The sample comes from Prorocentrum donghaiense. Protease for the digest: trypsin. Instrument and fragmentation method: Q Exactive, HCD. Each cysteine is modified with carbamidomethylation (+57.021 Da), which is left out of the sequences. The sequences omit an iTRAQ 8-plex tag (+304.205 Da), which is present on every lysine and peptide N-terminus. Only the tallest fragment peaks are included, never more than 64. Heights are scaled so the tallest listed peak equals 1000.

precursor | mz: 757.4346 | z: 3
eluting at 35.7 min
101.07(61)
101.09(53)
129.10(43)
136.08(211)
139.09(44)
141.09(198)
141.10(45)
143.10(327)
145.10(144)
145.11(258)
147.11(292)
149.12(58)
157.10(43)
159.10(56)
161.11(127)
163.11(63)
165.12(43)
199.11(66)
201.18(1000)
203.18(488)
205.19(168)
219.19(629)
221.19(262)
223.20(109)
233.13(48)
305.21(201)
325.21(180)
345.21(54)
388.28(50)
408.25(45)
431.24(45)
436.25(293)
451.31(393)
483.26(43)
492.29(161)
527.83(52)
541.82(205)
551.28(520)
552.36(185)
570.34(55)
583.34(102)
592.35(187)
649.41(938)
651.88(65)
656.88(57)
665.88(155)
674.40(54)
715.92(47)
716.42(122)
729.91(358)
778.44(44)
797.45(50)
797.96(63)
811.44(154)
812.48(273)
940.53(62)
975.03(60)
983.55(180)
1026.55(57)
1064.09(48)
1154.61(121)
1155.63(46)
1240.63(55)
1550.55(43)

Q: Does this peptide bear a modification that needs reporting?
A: None.

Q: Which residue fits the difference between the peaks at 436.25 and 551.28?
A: Delta = 115.03; match: aspartate (D) (residue mass 115.03).

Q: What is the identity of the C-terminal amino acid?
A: The residue is lysine (K).

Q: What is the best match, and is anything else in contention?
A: MDKVTFQYPTK [99%]

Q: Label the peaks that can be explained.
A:
- 101.07: Q immonium
- 136.08: Y immonium
- 305.21: intact tag
- 325.21: y3^2
- 408.25: a1
- 436.25: b1
- 451.31: y1
- 492.29: b3^2
- 541.82: b4^2
- 551.28: b2
- 552.36: y2
- 583.34: b5-H2O^2
- 592.35: b5^2
- 649.41: y3
- 656.88: b6-H2O^2
- 665.88: b6^2
- 729.91: b7^2
- 811.44: b8^2
- 812.48: y4
- 940.53: y5

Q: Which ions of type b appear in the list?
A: b1, b2, b3, b4, b5, b6, b7 and b8.

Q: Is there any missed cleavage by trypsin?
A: 1, C-terminal to K3.